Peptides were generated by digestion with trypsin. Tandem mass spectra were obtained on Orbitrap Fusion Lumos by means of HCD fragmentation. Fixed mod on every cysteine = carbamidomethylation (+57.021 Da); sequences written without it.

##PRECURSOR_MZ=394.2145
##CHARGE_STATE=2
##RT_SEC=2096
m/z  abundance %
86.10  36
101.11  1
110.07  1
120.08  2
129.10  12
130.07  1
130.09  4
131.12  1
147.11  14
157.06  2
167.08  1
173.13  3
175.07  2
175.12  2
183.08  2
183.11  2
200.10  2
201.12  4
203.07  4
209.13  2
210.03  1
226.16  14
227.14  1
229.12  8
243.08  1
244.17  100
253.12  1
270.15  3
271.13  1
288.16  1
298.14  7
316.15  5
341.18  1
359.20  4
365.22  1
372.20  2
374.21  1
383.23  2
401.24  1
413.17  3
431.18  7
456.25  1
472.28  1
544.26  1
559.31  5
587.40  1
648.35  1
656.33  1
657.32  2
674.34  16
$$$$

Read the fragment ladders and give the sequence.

The precursor sits at m/z 394.2145 with charge 2+, so the neutral mass is 786.414 Da.

y series | from C-terminus | start H2O + H+ (19.018):
y1 147.11: +128.09 = K
y2 244.17: +97.06 = P
y3 359.20: +115.03 = D
y4 472.28: +113.08 = L/I
y5 559.31: +87.03 = S
y6 674.34: +115.03 = tentatively D
Last y -> MH+ (whole peptide): 113.08 = L/I

The b series is read from the N-terminus and starts from a proton (1.007):
b2 229.12: +228.11 = a gap (could be D + L/I, or E + V, or M + P, in either order)
b3 316.15: +87.03 = S
b5 544.26: +228.11 = a gap (could be D + L/I, or E + V, or M + P, in either order)
The last b ion falls 225.15 short of MH+ minus water, which corresponds to a gap (could be K + P, in either order)

From these steps alone: L<gap 115.03>SLDPK. Mass does not tell L from I, so L stands for either.

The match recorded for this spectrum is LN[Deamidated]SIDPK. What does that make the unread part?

The gap of 115.03 is N[Deamidated], calculated 115.027.
Its calculated mass is 786.412 Da, and the precursor gives 786.414.

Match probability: 99%
Interpreted peaks:
| m/z | ion |
|---|---|
| 147.11 | y1 |
| 244.17 | y2 |
| 359.20 | y3 |
| 472.28 | y4 |
| 559.31 | y5 |
| 674.34 | y6 |
| 229.12 | b2 |
| 316.15 | b3 |
| 544.26 | b5 |
| 129.10 | y1-H2O |
| 130.09 | y1-NH3 |
| 226.16 | y2-H2O |
| 227.14 | y2-NH3 |
| 341.18 | y3-H2O |
| 656.33 | y6-H2O |
| 657.32 | y6-NH3 |
| 298.14 | b3-H2O |
| 201.12 | a2 |
| 288.16 | a3 |
| 175.07 | internal N[Deamidated]S-CO |
| 203.07 | internal N[Deamidated]S |
| 431.18 | internal N[Deamidated]SID |
| 86.10 | imm L/I |
| 101.11 | imm K |